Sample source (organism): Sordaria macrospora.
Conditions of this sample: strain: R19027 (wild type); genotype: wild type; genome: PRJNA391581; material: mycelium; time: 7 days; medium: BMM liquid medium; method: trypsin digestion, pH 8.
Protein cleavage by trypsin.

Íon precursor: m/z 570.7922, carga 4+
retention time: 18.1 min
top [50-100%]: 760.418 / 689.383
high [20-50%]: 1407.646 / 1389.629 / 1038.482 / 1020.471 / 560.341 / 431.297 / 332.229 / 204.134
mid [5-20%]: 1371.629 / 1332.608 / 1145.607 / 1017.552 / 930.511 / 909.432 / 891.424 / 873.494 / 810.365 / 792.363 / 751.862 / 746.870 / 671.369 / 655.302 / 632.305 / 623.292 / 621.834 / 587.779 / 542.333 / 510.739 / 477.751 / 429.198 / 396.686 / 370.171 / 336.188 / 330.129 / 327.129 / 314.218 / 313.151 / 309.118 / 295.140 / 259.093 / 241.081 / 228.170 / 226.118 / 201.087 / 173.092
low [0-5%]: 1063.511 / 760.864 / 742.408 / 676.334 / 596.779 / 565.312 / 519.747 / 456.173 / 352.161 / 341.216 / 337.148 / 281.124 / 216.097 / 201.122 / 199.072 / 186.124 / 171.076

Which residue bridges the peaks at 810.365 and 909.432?
The distance between the peaks is 99.067, which fits the residue mass of valine (V), 99.068.

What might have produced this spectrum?
ESQEKAHVEPGASGLAEEVKGK
How sure: almost certain, 99%
Competing matches: -

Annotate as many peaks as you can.
173.09,int AE-28
186.12,y2-18
199.07,b2-18
201.09,int AE
204.13,y2
216.10,int SQ
226.12,int PGA
228.17,int VK
241.08,int EE-18
259.09,int EE
313.15,int PGAS
314.22,y3-18
327.13,b3-18
330.13,int AEE
332.23,y3
336.19,y6-18^2
370.17,int PGASG
396.69,b7-18^2
429.20,int AEEV
431.30,y4
456.17,b4-18
510.74,b9-18^2
519.75,b9^2
542.33,y5-18
560.34,y5
587.78,b11-18^2
596.78,b11^2
621.83,y13^2
623.29,b12-18^2
632.31,b12^2
655.30,b6-18
671.37,y6-18
689.38,y6
742.41,y7-18
751.86,b15-18^2
760.42,y7
760.86,b15^2
792.36,b7-18
810.37,b7
873.49,y8
891.42,b8-18
909.43,b8
930.51,y9
1017.55,y10
1020.47,b9-18
1038.48,b9
1145.61,y12
1332.61,b13-18
1389.63,b14-18
1407.65,b14

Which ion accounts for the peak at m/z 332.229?
Ion y3 is the peak at m/z 332.229: the last 3 residues (KGK), charge 1+.